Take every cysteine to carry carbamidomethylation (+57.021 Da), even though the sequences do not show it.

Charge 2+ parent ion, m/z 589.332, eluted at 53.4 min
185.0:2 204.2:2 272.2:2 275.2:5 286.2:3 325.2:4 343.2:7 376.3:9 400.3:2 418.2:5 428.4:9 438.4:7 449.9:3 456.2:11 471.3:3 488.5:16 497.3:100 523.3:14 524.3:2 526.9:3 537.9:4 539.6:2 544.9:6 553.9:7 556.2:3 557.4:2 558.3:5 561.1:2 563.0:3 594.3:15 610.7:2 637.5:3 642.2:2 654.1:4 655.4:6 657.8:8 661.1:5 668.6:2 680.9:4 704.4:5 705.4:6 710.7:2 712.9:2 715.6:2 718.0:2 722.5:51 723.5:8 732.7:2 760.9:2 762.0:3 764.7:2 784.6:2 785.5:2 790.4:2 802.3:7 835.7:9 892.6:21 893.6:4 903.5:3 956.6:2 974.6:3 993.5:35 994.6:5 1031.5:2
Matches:
1. AITGIQAFTAGK, 0.99
Modified residues: none | Formula: C53H88N14O16 | Monoisotopic mass: 1176.6503 Da | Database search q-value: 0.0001 | Organism: Gallus gallus
Annotated peaks:
204.2	y2
275.2	y3
286.2	b3
325.2	b4-H2O
343.2	b4
376.3	y4
418.2	y8^2
428.4	a5
438.4	b5-H2O
456.2	b5
488.5	y10-H2O^2
497.3	y10^2
523.3	y5
524.3	y5 M+1
553.9	y11^2
594.3	y6
637.5	b7-H2O
655.4	b7
704.4	y7-H2O
705.4	y7-NH3
722.5	y7
723.5	y7 M+1
835.7	y8
892.6	y9
893.6	y9 M+1
903.5	b9
956.6	b10-H2O
974.6	b10
993.5	y10
994.6	y10 M+1
1031.5	b11

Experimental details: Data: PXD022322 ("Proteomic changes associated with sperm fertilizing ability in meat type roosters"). The sample originates from Gallus gallus. Experimental condition: material: spermatozoa. The digest was prepared with trypsin. The instrument in this experiment was LTQ Orbitrap Velos. Fragments were measured at unit resolution, so match them within 0.5 m/z.